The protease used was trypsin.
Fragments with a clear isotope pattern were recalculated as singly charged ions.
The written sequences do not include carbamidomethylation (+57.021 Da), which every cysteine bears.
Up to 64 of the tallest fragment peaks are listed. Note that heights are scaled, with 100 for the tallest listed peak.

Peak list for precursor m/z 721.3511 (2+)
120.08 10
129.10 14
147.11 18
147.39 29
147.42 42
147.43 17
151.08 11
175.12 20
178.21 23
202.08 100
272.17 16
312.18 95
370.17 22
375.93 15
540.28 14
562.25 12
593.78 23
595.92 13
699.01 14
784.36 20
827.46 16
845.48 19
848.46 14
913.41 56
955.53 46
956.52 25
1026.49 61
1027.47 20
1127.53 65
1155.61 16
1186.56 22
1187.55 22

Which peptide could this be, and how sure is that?
SNLTLEDELDHR - 99%

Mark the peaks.
- y1, 175.12
- y2, 312.18
- y6, 784.36
- y7, 913.41
- y8, 1026.49
- y9, 1127.53
- b2, 202.08